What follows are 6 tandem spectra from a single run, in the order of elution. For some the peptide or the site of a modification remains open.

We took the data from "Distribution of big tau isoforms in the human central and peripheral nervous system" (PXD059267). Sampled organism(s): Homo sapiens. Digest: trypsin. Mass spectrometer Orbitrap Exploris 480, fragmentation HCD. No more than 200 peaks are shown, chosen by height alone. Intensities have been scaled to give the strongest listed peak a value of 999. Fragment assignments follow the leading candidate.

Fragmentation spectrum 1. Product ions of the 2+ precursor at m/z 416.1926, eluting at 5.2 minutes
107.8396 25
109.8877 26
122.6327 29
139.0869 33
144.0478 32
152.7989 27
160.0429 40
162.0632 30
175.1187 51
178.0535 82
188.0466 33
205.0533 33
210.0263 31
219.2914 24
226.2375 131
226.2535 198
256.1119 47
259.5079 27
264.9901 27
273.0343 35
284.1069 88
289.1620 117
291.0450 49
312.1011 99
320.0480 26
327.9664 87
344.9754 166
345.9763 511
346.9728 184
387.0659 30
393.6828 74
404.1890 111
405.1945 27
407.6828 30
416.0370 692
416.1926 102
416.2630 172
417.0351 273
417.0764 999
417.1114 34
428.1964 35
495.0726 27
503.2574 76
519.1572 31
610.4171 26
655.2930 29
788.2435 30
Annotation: none made
Rank 1: no peptide assigned

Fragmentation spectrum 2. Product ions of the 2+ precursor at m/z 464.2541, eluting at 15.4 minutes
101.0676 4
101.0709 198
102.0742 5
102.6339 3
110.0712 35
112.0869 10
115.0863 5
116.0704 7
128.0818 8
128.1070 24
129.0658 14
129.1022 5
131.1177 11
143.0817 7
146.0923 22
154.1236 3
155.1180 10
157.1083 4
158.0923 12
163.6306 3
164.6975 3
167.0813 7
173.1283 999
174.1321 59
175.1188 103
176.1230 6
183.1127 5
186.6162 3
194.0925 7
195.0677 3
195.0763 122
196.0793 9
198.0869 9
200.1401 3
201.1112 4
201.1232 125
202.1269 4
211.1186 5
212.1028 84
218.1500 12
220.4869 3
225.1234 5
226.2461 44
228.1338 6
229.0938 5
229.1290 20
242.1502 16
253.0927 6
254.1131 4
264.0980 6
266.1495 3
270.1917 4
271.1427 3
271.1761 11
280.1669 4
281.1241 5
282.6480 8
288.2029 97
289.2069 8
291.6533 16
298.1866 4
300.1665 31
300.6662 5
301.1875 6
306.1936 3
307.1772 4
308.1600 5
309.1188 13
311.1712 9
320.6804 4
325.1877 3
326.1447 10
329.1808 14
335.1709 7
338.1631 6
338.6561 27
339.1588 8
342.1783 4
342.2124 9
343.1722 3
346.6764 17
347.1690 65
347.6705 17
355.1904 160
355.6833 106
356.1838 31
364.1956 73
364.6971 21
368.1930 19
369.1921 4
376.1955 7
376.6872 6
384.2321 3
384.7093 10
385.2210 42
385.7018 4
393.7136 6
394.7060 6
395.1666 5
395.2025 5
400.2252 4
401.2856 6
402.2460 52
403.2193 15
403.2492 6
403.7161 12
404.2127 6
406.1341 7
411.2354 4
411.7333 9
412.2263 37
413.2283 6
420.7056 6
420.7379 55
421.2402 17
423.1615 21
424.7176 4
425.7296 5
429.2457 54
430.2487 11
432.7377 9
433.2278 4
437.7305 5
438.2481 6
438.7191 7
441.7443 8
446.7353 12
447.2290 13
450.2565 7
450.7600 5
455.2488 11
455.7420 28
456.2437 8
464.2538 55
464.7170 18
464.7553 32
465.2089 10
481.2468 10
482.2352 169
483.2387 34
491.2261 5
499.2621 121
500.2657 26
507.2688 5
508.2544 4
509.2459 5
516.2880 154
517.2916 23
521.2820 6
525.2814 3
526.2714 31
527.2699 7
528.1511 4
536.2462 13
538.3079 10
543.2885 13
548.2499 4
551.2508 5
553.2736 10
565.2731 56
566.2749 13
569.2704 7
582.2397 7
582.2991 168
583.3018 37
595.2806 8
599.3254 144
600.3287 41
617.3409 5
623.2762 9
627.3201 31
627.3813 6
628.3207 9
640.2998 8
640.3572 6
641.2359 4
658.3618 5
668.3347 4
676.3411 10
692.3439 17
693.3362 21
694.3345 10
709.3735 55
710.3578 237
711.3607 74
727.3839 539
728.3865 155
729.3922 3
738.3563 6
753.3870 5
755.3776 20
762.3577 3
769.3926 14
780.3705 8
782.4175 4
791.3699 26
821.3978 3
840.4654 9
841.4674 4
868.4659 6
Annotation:
mz,ion
175.12,y1 +R
288.20,y2 +L
402.25,y3 +N
516.29,y4 +N
640.30,b5
753.39,b6 +L
157.11,y1-18
158.09,y1-17
270.19,y2-18
271.18,y2-17
384.23,y3-18
385.22,y3-17
499.26,y4-17
508.25,b4-18
623.28,b5-17
368.19,b6-18^2+
455.25,precursor-18^2+
455.74,precursor-17^2+
464.25,precursor^2+
101.07,immonium Q
112.09,immonium R-17
102.07,immonium Q 13C
176.12,y1 13C
289.21,y2 13C
403.25,y3 13C
456.24,precursor-17^2+ 13C
464.76,precursor^2+ 13C
500.27,y4-17 13C
517.29,y4 13C
Rank 1: [+26.0157]-EQKNNLR (75%)

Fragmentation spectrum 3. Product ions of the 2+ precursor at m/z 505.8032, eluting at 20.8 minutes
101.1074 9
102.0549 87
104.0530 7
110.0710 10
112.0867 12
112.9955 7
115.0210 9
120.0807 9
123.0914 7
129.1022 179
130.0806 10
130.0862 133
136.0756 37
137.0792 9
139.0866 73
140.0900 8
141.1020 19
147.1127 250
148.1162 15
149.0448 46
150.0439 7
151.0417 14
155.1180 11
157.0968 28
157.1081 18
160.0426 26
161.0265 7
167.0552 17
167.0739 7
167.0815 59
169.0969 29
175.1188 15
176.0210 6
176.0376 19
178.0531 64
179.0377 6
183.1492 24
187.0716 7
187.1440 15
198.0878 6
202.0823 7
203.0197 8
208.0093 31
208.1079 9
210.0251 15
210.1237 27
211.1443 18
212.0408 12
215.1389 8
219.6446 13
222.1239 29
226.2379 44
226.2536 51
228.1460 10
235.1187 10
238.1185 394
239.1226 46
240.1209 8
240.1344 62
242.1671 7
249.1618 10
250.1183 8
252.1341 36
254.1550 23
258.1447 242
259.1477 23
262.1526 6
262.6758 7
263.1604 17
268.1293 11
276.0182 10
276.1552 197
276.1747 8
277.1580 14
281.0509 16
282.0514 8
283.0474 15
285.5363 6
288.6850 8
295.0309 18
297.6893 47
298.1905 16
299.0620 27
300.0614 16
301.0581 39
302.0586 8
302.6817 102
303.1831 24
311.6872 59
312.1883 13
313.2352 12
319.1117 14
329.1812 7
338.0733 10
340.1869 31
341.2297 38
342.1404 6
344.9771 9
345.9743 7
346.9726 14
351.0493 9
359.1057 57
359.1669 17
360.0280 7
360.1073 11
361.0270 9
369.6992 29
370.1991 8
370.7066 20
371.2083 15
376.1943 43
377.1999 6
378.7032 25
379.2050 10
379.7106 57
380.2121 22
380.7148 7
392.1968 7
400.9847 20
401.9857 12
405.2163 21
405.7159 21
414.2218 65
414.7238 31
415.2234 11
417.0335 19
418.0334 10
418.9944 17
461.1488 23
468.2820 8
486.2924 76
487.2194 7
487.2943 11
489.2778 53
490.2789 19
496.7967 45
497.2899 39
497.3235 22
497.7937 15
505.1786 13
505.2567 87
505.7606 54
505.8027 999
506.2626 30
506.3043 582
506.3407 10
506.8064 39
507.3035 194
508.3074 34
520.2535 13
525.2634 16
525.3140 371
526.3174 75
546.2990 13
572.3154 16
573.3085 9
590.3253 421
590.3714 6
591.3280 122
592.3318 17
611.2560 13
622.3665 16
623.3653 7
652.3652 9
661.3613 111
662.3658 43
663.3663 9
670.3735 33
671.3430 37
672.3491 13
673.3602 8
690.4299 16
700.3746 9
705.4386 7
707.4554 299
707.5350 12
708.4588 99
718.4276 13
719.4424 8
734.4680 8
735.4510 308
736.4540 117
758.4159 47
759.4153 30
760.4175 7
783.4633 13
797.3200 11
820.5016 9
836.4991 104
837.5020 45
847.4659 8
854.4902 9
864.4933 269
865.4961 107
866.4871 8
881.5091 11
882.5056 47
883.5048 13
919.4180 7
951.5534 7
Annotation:
mz,ion
147.11,y1 +K
276.16,y2 +E
486.29,y4 +PI
670.37,y6 +PS
783.46,y7 +L
854.49,y8 +A
228.15,b2 +RA
341.23,b3 +L
219.64,b4^2+ +P
525.31,b5 +S
263.16,b5^2+
622.37,b6 +P
311.69,b6^2+
735.45,b7 +I
864.49,b8 +E
129.10,y1-18
130.09,y1-17
258.14,y2-18
468.28,y4-18
652.37,y6-18
254.16,b5-18^2+
302.68,b6-18^2+
718.43,b7-17
847.47,b8-17
313.24,a3
707.46,a7
836.50,a8
496.80,precursor-18^2+
497.29,precursor-17^2+
505.80,precursor^2+
183.15,internal LP-28
211.14,internal LP
340.19,internal PIE
101.11,immonium K
102.05,immonium E
112.09,immonium R-17
148.12,y1 13C
259.15,y2-18 13C
277.16,y2 13C
303.18,b6-18^2+ 13C
312.19,b6^2+ 13C
487.29,y4 13C
497.79,precursor-17^2+ 13C
506.30,precursor^2+ 13C
506.81,precursor^2+ 13C2
526.32,b5 13C
623.37,b6 13C
708.46,a7 13C
736.45,b7 13C
837.50,a8 13C
865.50,b8 13C
Rank 1: RALPSPIEK (99%)
Share of listed intensity explained: 57%
Cleavage: one end was not made by the enzyme

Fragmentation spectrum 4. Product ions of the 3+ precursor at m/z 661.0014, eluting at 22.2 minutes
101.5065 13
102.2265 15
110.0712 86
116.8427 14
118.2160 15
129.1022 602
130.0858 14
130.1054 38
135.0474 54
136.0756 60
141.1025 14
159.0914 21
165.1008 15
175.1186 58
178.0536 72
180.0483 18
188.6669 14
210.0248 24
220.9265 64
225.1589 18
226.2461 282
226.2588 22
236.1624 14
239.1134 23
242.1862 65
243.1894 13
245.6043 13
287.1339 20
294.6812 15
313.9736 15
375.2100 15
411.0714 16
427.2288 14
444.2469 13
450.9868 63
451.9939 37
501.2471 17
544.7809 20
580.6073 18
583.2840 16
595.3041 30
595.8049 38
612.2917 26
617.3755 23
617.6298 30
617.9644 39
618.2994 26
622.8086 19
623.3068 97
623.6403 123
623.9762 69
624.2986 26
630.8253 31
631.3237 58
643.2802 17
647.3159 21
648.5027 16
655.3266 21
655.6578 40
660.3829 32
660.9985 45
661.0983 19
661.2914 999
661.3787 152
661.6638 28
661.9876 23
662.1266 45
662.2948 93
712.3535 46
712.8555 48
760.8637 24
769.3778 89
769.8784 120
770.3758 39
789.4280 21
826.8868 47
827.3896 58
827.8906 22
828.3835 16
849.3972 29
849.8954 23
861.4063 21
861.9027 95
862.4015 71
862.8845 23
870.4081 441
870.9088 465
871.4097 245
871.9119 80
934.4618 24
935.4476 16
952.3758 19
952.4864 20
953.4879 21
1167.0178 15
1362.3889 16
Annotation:
mz,ion
175.12,y1 +R
789.43,y7
952.49,y8 +Y
595.80,y10^2+ +TH
631.32,y11^2+ +A
712.86,y12^2+ +Y
769.88,y13^2+ +N
826.89,y14^2+ +N
870.41,y15^2+ +S
580.61,y15^3+
934.46,y16^2+ +K
242.19,b2 +LK
935.45,y8-17
622.81,y11-17^2+
760.86,y13-18^2+
861.41,y15-18^2+
861.90,y15-17^2+
225.16,b2-17
623.31,b11-18^2+
655.33,precursor-17^3+
110.07,immonium H
136.08,immonium Y
243.19,b2 13C
655.66,precursor-17^3+ 13C
770.38,y13^2+ 13C
827.39,y14^2+ 13C
827.89,y14^2+ 13C2
862.40,y15-17^2+ 13C
870.91,y15^2+ 13C
871.41,y15^2+ 13C2
871.91,y15^2+ 13C3
953.49,y8 13C
Rank 1: LKSNNYATHYAESVK[+43.0058]GR (45%)

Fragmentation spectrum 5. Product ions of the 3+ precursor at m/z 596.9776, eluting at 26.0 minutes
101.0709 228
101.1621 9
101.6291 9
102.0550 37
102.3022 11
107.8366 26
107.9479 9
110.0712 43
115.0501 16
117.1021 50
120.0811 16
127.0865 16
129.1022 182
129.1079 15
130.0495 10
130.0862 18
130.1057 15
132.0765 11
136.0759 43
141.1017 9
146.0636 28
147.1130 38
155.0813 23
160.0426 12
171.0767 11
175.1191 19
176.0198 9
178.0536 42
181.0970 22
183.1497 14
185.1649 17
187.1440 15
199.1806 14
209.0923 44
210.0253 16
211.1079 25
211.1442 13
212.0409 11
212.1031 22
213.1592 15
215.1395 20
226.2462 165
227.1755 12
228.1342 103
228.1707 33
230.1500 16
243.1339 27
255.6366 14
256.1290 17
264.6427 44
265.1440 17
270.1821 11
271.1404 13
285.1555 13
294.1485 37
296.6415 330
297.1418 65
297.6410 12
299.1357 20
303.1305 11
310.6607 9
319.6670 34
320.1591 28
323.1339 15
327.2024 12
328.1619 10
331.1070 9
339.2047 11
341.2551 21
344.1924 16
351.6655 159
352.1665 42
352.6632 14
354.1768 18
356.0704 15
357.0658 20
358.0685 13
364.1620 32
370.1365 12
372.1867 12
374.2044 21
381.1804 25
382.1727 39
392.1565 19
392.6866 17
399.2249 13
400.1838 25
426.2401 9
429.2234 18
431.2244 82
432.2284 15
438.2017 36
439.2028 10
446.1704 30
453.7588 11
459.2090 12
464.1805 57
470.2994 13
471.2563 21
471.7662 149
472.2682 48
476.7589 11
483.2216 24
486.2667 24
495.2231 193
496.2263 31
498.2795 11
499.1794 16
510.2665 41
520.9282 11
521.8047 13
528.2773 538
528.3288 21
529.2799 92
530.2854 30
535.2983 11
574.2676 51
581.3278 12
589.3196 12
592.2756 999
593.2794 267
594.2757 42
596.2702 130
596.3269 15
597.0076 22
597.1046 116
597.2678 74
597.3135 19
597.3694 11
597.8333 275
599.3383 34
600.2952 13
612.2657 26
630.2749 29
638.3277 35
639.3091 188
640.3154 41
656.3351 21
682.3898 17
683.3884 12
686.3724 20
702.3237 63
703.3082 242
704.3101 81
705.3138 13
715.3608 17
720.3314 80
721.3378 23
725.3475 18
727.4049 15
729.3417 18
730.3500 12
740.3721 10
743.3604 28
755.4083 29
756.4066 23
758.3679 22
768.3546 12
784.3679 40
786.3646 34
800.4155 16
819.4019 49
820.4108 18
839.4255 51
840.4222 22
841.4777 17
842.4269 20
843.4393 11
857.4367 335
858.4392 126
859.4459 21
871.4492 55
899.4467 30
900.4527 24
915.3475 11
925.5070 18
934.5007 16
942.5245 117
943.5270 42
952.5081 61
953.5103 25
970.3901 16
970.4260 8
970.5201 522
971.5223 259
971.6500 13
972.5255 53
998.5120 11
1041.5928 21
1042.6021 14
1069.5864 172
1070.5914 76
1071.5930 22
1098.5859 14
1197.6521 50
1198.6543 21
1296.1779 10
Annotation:
mz,ion
147.11,y1 +K
294.15,y2 +M[+15.9949]
381.18,y3 +S
438.20,y4 +G
495.22,y5 +G
592.28,y6 +P
296.64,y6^2+
720.33,y7 +Q
819.40,y8 +V
228.17,b2 +VK
341.26,b3 +L
470.30,b4 +E
599.34,b5 +E
686.37,b6 +S
800.42,b8 +GG
857.44,b9 +G
429.22,b9^2+
970.52,b10 +L
1069.59,b11 +V
535.30,b11^2+
1197.65,b12 +Q
129.10,y1-18
130.09,y1-17
230.15,y2-64
374.20,y4-64
431.22,y5-64
528.28,y6-64
574.27,y6-18
264.64,y6-64^2+
656.34,y7-64
702.32,y7-18
703.31,y7-17
351.67,y7-18^2+
755.41,y8-64
925.51,y10-64
211.14,b2-17
581.33,b5-18
839.43,b9-18
952.51,b10-18
476.76,b10-18^2+
942.52,a10
1041.59,a11
115.05,internal GG
127.09,internal PG-28
155.08,internal PG
185.16,internal LV-28
212.10,internal PGG
213.16,internal LV
215.14,internal LE-28
228.13,internal VQ
243.13,internal LE
270.18,internal GLV
285.16,internal GGGL
299.14,internal PGGS
327.20,internal GGLV
446.17,internal PGGSM[+15.9949]
459.21,internal LEES
101.07,immonium Q
102.06,immonium E
265.14,y6-64^2+ 13C
297.14,y6^2+ 13C
297.64,y6^2+ 13C2
352.17,y7-18^2+ 13C
432.23,y5-64 13C
439.20,y4 13C
496.23,y5 13C
529.28,y6-64 13C
530.29,y6-64 13C2
593.28,y6 13C
704.31,y7-17 13C
705.31,y7-17 13C2
721.34,y7 13C
756.41,y8-64 13C
820.41,y8 13C
840.42,b9-18 13C
858.44,b9 13C
859.45,b9 13C2
943.53,a10 13C
953.51,b10-18 13C
971.52,b10 13C
972.53,b10 13C2
1042.60,a11 13C
1070.59,b11 13C
1071.59,b11 13C2
1198.65,b12 13C
Rank 1: VKLEESGGGLVQPGGSM[+15.9949]K (99%)
Share of listed intensity explained: 68%
Cleavage: one end was not made by the enzyme

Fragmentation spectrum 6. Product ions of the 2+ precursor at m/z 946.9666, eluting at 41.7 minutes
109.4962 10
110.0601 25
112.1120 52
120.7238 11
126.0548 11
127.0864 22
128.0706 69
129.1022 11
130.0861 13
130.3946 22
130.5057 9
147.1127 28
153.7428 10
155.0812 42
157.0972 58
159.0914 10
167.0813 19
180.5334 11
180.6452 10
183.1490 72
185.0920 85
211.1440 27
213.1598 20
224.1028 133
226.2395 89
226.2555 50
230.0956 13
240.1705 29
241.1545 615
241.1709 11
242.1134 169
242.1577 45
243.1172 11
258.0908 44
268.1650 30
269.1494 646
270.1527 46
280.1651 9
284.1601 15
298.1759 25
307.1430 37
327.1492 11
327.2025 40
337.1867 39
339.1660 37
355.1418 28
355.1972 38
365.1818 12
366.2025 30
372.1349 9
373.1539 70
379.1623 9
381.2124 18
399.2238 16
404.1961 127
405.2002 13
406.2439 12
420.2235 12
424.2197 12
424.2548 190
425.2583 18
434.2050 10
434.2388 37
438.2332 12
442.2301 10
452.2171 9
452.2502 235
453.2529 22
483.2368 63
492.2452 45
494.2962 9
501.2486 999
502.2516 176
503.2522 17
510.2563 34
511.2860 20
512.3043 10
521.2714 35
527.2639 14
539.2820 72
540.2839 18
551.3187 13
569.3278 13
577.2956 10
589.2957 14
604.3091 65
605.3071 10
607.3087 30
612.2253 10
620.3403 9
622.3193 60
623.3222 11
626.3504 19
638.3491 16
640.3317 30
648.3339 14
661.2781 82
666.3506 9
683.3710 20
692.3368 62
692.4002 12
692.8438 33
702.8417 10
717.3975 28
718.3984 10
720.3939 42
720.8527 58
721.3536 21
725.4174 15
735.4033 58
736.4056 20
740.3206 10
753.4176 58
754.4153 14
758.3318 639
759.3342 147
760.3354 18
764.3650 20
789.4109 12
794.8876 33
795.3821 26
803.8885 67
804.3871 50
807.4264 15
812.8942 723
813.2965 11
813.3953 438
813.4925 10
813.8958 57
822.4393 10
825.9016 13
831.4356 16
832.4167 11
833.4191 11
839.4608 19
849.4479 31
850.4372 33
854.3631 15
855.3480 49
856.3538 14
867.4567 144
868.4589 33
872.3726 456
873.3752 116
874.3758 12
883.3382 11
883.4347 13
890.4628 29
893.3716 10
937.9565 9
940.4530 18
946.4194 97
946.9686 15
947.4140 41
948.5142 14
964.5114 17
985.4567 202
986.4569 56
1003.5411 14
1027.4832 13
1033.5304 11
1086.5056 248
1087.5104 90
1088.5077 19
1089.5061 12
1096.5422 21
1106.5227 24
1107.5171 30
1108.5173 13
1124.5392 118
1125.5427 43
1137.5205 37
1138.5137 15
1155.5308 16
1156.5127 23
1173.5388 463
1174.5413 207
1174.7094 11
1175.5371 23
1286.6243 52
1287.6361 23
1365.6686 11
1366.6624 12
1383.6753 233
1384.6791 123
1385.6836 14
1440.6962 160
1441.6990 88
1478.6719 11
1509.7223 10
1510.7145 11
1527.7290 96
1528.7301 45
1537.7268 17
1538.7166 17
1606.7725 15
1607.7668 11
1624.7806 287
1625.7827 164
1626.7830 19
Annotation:
mz,ion
147.11,y1 +K
307.14,y2 +C[+57.0215]
404.20,y3 +P
501.25,y4 +P
661.28,y5 +C[+57.0215]
758.33,y6 +P
872.37,y7 +N
985.46,y8 +I
1086.51,y9 +T
1173.54,y10 +S
1286.62,y11 +I
1383.68,y12 +P
692.34,y12^2+
1440.70,y13 +G
720.85,y13^2+
1527.73,y14 +S
764.37,y14^2+
1624.78,y15 +P
812.89,y15^2+
269.15,b2 +[+26.0157]-LE
366.20,b3 +P
510.26,b5 +SG
607.31,b6 +P
720.39,b7 +I
807.43,b8 +S
129.10,y1-18
130.09,y1-17
483.24,y4-18
855.35,y7-17
1155.53,y10-18
1156.51,y10-17
1365.67,y12-18
1509.72,y14-18
1510.71,y14-17
1606.77,y15-18
803.89,y15-18^2+
492.25,b5-18
589.30,b6-18
789.41,b8-18
890.46,b9-18
1003.54,b10-18
112.11,a1
241.15,a2
692.40,a7
937.96,precursor-18^2+
946.97,precursor^2+
127.09,internal GP-28
155.08,internal GP
157.10,internal PS-28
167.08,internal PS-18
183.15,internal PI-28
185.09,internal PS
211.14,internal PI
224.10,internal PSG-18
230.10,internal PC[+57.0215]-28
242.11,internal PSG
258.09,internal PC[+57.0215]
268.17,internal GPI
280.17,internal PIS-18
298.18,internal PIS
339.17,internal PSGP
355.14,internal PC[+57.0215]P
355.20,internal SGPI
372.13,internal NPC[+57.0215]
399.22,internal PIST
452.25,internal PSGPI
512.30,internal PISTI
539.28,internal PSGPIS
612.23,internal PC[+57.0215]PPC[+57.0215]
626.35,internal PISTIN
242.16,a2 13C
243.12,internal PSG 13C
270.15,b2 13C
405.20,y3 13C
453.25,internal PSGPI 13C
502.25,y4 13C
503.25,y4 13C2
540.28,internal PSGPIS 13C
692.84,y12^2+ 13C
721.35,y13^2+ 13C
759.33,y6 13C
760.34,y6 13C2
804.39,y15-18^2+ 13C
813.40,y15^2+ 13C
813.90,y15^2+ 13C2
856.35,y7-17 13C
873.38,y7 13C
874.38,y7 13C2
986.46,y8 13C
1087.51,y9 13C
1088.51,y9 13C2
1089.51,y9 13C3
1174.54,y10 13C
1175.54,y10 13C2
1287.64,y11 13C
1366.66,y12-18 13C
1384.68,y12 13C
1385.68,y12 13C2
1441.70,y13 13C
1528.73,y14 13C
1607.77,y15-18 13C
1625.78,y15 13C
1626.78,y15 13C2
Rank 1: [+26.0157]-LEPSGPISTINPC[+57.0215]PPC[+57.0215]K (75%)